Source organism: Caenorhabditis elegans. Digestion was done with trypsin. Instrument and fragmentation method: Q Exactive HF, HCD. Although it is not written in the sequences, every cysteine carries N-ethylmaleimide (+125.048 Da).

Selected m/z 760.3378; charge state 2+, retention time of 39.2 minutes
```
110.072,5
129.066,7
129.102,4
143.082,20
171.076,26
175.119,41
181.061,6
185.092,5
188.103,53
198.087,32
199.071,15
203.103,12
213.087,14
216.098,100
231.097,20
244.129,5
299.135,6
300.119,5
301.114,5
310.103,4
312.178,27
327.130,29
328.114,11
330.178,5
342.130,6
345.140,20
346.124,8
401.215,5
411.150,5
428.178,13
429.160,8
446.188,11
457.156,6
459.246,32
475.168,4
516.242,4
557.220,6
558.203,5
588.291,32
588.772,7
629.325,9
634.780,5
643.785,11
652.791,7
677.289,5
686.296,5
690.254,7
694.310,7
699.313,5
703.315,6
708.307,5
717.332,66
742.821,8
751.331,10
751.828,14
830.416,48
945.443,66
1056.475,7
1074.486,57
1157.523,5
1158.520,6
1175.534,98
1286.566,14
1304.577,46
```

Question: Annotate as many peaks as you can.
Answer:
175.12 y1 +R
312.18 y2 +H
459.25 y3 +F
588.29 y4 +E
717.33 y5 +E
830.42 y6 +I
945.44 y7 +D
1074.49 y8 +E
1175.53 y9 +T
1304.58 y10 +E
652.79 y10++
703.32 y11++ +T
216.10 b2 +NT
345.14 b3 +E
446.19 b4 +T
690.25 b6 +ED
1056.48 y8-H2O
1157.52 y9-H2O
1286.57 y10-H2O
643.79 y10-H2O++
694.31 y11-H2O++
198.09 b2-H2O
199.07 b2-NH3
327.13 b3-H2O
328.11 b3-NH3
428.18 b4-H2O
429.16 b4-NH3
557.22 b5-H2O
558.20 b5-NH3
188.10 a2
751.33 prec-H2O++
751.83 prec-NH3++
203.10 int TE-CO
213.09 int TE-H2O
231.10 int TE
346.12 int TED
475.17 int ETED
110.07 immonium H
1158.52 y9-H2O isotope

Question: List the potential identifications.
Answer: NTETEDIEEFHR
Match probability: 0.99
Also possible: nothing close

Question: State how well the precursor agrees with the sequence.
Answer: +1.6 ppm, based on a calculated m/z of 760.3366.

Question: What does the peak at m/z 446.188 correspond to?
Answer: m/z 446.188 = b4; the first 4 residues (NTET), charge 1+.

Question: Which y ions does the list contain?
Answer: y1, y2, y3, y4, y5, y6, y7, y8, y9, y10 and y11.